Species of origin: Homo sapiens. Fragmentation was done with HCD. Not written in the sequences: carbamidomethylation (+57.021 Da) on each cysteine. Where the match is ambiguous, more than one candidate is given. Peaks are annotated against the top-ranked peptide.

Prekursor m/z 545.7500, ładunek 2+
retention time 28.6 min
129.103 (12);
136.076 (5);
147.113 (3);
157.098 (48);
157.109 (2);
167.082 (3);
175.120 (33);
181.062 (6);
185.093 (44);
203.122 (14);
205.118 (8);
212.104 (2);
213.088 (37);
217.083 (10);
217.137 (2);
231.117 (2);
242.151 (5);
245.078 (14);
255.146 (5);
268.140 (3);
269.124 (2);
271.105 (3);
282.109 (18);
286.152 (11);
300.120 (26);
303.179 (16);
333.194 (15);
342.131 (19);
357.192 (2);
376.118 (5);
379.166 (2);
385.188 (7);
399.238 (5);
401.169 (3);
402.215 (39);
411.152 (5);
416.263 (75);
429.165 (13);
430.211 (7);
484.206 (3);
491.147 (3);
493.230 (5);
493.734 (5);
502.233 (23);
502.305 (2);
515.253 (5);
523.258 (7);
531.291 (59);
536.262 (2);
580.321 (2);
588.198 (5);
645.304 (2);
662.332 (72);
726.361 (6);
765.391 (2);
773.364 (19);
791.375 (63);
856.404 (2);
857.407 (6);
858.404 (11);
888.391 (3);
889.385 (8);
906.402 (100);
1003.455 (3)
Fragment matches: 175.120 is y1+ +R | 303.179 is y2+ +Q | 416.263 is y3+ +I | 531.291 is y4+ +D | 662.332 is y5+ +M | 791.375 is y6+ +E | 906.402 is y7+ +D | 1003.455 is y8+ +P | 502.233 is y8++ | 185.093 is b2+ +SP | 300.120 is b3+ +D | 429.165 is b4+ +E | 157.109 is y1-H2O+ | 286.152 is y2-NH3+ | 399.238 is y3-NH3+ | 645.304 is y5-NH3+ | 773.364 is y6-H2O+ | 888.391 is y7-H2O+ | 493.230 is y8-H2O++ | 167.082 is b2-H2O+ | 282.109 is b3-H2O+ | 411.152 is b4-H2O+ | 157.098 is a2+ | 401.169 is a4+ | 213.088 is int(PD) | 217.083 is int(DE-CO) | 242.151 is int(IQ) | 245.078 is int(DE) | 342.131 is int(PDE) | 376.118 is int(DEM) | 491.147 is int(DEMD) | 588.198 is int(PDEMD) | 493.734 is y8-H2O++ iso1
Candidate peptides:
- SPDEMDIQR | probable
Intensity explained: 79%
Bond coverage: 8 of 8
From protein: Ena/VASP-like protein (EVL, Q9UI08)
Protein positions: 130-138
Organism: Homo sapiens
Neutral mass: 1089.485 Da